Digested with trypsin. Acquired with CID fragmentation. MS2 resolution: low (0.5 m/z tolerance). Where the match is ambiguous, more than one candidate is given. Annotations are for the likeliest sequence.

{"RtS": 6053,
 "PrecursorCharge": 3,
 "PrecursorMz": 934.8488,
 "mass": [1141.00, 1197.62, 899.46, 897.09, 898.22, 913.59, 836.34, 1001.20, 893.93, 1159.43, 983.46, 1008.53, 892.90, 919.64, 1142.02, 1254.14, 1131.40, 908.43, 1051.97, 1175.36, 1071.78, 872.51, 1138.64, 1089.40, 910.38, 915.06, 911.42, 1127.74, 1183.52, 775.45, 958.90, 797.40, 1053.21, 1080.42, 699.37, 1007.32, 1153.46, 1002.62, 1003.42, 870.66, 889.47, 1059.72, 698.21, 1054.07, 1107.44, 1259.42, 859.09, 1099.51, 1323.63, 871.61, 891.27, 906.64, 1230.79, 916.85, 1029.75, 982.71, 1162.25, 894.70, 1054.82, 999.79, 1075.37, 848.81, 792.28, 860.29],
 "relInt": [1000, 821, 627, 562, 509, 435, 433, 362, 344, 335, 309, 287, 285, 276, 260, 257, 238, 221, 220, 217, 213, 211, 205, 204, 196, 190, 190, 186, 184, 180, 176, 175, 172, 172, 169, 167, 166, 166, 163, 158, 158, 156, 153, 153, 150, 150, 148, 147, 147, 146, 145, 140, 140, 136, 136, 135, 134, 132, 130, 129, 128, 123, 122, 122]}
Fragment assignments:
797.40,y7
908.43,b9
Possible sequences:
  FFLLCGLGGIISCGTTHTALVPLDLIK [low, 40%]